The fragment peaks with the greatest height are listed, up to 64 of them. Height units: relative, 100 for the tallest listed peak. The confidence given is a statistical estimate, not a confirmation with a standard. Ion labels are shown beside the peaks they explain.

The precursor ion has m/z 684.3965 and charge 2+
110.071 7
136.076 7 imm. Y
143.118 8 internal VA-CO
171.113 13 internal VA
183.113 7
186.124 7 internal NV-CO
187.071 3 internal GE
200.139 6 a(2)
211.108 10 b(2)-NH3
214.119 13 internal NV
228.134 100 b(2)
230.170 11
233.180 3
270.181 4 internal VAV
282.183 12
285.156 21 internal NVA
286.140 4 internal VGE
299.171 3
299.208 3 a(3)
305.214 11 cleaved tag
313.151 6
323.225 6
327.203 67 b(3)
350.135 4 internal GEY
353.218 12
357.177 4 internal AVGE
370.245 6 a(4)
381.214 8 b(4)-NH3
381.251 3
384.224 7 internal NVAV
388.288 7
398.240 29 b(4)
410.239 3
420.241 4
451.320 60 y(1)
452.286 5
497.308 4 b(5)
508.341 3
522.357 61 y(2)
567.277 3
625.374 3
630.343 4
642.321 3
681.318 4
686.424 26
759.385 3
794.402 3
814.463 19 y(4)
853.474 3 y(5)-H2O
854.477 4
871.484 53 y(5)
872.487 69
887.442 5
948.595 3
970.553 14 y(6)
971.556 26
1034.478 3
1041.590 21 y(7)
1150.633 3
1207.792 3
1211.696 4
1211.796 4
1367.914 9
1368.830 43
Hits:
* LNVAVGEYAK[+304.2071], probability 99%
Elemental formula: C56[13C]7H103N13[15N]2O18
Monoisotopic mass: 1366.7781 Da
Error: +0.2 ppm
Matched intensity: 64%
Cleavages seen: 7 of 9
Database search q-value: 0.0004
Order not shown by the fragments: L1-N2, E7-Y8

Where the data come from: Species of origin: Rattus norvegicus. Recorded for this sample: material: hippocampus; time: young adult (8 weeks old at start); tmt mix: ethanol gavage and water gavage rats; fraction: 21. The proteins were cleaved with trypsin. The spectra were recorded on Q Exactive HF.